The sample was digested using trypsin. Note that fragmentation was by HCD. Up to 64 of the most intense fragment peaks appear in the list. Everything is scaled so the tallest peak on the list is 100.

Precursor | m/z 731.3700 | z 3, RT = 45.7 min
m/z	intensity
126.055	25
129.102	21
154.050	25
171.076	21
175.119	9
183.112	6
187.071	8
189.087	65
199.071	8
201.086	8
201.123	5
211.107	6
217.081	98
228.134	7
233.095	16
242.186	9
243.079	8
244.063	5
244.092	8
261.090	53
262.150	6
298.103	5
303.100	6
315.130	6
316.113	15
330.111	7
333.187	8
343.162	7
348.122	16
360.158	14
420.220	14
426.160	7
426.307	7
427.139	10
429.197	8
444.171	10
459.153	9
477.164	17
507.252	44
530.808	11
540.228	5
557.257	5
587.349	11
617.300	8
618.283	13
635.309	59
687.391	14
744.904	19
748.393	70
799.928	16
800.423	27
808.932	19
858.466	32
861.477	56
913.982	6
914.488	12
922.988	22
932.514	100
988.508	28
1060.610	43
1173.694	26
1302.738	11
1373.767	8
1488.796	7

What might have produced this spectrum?
SEMEVQDAELKALLQSSASR
How sure: probable, 90%

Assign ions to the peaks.
y1 at 175.119, int DA at 187.071, a2 at 189.087, b2-H2O at 199.071, int AE at 201.086, b2 at 217.081, int VQ at 228.134, int EM-CO at 233.095, int LK at 242.186, int EM-H2O at 243.079, int QD at 244.092, int EM at 261.090, y2 at 262.150, int DAE-H2O at 298.103, int QDA at 315.130, int DAE at 316.113, b3-H2O at 330.111, y3 at 333.187, int VQD at 343.162, b3 at 348.122, int MEV at 360.158, y4 at 420.220, int LKAL at 426.307, int DAEL at 429.197, int QDAE at 444.171, b4-H2O at 459.153, b4 at 477.164, y5 at 507.252, y10++ at 530.808, y11++ at 587.349, y6-H2O at 617.300, y6-NH3 at 618.283, y6 at 635.309, y13++ at 687.391, y14++ at 744.904, y7 at 748.393, y15-H2O++ at 799.928, y15-NH3++ at 800.423, y15++ at 808.932, y16++ at 858.466, y8 at 861.477, y17-H2O++ at 913.982, y17-H2O++ M+1 at 914.488, y17++ at 922.988, y9 at 932.514, y18++ at 988.508, y10 at 1060.610, y11 at 1173.694, y12 at 1302.738, y13 at 1373.767, y14 at 1488.796

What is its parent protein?
Proliferation-associated protein 2G4 (PA2G4, Q9UQ80), residues 345 to 364.

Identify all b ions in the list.
b2, b3 and b4.

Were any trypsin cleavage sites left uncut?
Cleavage did not occur after K11; the total is 1.

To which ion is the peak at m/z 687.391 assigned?
At m/z 687.391 the ion is y13++, which denotes the last 13 residues (AELKALLQSSASR), charge 2+.